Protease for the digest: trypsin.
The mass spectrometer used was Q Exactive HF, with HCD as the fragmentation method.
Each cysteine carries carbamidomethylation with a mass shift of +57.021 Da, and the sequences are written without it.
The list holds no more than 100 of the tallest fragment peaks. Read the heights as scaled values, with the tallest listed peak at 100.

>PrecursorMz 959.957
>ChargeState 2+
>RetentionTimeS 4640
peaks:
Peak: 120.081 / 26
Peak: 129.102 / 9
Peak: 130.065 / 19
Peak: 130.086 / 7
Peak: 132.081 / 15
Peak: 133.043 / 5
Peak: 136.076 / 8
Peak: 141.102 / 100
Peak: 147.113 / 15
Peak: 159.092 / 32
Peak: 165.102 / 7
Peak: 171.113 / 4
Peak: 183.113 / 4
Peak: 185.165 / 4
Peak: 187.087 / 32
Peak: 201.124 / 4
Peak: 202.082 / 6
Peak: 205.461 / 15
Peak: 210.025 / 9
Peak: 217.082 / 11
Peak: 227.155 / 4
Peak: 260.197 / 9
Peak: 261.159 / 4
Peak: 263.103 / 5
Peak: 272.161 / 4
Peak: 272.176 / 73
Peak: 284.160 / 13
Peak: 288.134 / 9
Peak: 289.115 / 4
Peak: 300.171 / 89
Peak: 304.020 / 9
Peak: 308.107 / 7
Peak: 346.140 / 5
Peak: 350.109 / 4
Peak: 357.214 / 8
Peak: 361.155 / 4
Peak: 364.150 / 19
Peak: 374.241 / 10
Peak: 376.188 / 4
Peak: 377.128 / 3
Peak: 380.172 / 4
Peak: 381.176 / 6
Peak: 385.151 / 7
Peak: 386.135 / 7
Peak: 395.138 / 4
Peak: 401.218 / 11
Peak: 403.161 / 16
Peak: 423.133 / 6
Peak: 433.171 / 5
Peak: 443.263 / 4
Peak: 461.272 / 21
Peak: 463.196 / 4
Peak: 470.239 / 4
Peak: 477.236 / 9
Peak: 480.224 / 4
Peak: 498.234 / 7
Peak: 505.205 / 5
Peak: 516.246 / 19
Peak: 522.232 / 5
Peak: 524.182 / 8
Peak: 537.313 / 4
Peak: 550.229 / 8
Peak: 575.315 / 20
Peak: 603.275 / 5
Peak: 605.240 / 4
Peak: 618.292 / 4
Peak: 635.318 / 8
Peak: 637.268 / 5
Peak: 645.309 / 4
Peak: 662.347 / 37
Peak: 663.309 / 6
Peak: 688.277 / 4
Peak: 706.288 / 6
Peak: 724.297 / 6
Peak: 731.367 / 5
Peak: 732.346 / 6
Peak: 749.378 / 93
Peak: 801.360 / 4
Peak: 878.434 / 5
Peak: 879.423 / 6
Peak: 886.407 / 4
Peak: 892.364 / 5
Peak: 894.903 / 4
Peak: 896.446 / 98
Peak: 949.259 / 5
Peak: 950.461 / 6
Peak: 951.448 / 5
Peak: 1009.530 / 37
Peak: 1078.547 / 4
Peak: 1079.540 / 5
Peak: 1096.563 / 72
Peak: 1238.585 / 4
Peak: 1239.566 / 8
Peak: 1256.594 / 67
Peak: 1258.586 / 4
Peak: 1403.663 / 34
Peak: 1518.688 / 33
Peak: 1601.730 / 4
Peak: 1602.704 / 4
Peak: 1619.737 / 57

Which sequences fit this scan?
LWTDFCSLFSSNSNLK
Posterior probability: 99%

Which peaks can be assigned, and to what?
imm(F) (120.081), y1-H2O (129.102), y1-NH3 (130.086), imm(C(cam)) (133.043), y1 (147.113), imm(W) (159.092), int. SL-H2O (183.113), int. SL (201.124), int. SN (202.082), int. TD (217.082), y2 (260.197), int. LF (261.159), int. DF (263.103), a2 (272.176), int. WT (288.134), int. SSN (289.115), b2 (300.171), int. FC (308.107), int. TDF-H2O (346.140), y3-NH3 (357.214), int. CSL (361.155), int. TDF (364.150), y3 (374.241), int. FCS-H2O (377.128), int. WTD-H2O (385.151), int. FCS (395.138), b3 (401.218), int. WTD (403.161), int. DFC (423.133), y4-H2O (443.263), y4 (461.272), b4-H2O (498.234), b4 (516.246), int. TDFC (524.182), int. WTDF (550.229), y5 (575.315), a5 (635.318), b5-H2O (645.309), y6 (662.347), b5 (663.309), y7-H2O (731.367), y7-NH3 (732.346), y7 (749.378), y14-H2O(2+) (801.360), y8-H2O (878.434), y8-NH3 (879.423), b7-H2O (892.364), y15-NH3(2+) (894.903), y8 (896.446), p-NH3(2+) (951.448), y9 (1009.530), y10-H2O (1078.547), y10-NH3 (1079.540), y10 (1096.563), y11-H2O (1238.585), y11 (1256.594), y12 (1403.663), y13 (1518.688), y14-H2O (1601.730), y14-NH3 (1602.704), y14 (1619.737)

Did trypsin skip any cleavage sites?
It has none.

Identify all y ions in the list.
y1, y2, y3, y4, y5, y6, y7, y8, y9, y10, y11, y12, y13 and y14.

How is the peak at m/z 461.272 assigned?
Assignment for m/z 461.272: y4, i.e. the last 4 residues (SNLK), charge 1+.

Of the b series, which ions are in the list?
b2, b3, b4 and b5.